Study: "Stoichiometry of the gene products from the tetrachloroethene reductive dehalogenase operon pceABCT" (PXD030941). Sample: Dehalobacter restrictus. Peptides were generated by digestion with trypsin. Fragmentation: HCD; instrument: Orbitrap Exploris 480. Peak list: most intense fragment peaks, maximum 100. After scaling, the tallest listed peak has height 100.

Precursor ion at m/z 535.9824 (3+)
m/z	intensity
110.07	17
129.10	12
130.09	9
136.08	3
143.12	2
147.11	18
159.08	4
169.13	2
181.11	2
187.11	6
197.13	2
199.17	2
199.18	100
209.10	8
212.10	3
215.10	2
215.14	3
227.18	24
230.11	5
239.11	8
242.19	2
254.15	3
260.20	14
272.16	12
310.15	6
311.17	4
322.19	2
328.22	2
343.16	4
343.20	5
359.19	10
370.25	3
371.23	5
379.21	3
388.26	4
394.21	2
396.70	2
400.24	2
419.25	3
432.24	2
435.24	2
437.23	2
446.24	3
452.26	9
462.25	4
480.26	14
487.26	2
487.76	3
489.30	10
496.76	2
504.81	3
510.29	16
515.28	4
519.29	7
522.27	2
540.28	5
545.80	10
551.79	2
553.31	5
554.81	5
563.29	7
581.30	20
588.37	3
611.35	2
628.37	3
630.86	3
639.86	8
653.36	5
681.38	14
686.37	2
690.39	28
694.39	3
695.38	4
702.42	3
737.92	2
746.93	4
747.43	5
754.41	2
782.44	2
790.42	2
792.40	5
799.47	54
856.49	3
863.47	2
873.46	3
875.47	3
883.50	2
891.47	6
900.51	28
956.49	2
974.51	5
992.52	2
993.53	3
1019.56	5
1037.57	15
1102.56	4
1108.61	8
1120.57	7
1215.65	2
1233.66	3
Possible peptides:
* IITGIAHTPNVTQIK, 0.99
Modifications: none
Mass error: +0.2 ppm
Matched intensity: 73%
Bond coverage: 14 of 14
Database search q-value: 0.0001
Precursor neutral mass: 1604.925 Da
Stretches of unproven order: none
Marked peaks: 199.18 a2, 799.47 y7, 690.39 y13^2+, 900.51 y8, 227.18 b2, 147.11 y1, 110.07 Imm-H, 510.29 y9-H2O^2+, 1037.57 y9, 260.20 y2, 681.38 y13-H2O^2+, 272.16 ITG internal, 129.10 y1-H2O, 489.30 y4, 545.80 y10-H2O^2+, 130.09 y1-NH3, 209.10 AH internal, 1108.61 y10, 639.86 y12^2+, 239.11 HT internal, 519.29 y9^2+, 310.15 AHT internal, 230.11 TQ internal, 554.81 y10^2+, 343.20 y6-NH3^2+, 371.23 y3-NH3, 747.43 y14^2+ M+1, 540.28 PNVTQ internal, 653.36 PNVTQI internal, 1019.56 y9-H2O, 746.93 y14^2+, 311.17 PNV internal, 159.08 TG internal, 388.26 y3, 212.10 PN internal, 370.25 y3-H2O, 630.86 y12-H2O^2+, 588.37 y5, 215.14 IT internal, 254.15 ITG-H2O internal, 379.21 GIAH internal, 702.42 y6, 737.92 y14-H2O^2+, 181.11 AH-CO internal, 611.35 y11^2+, 197.13 IT-H2O internal, 328.22 b3, 400.24 y7^2+, 242.19 y2-H2O, 782.44 y7-NH3, 322.19 IAH internal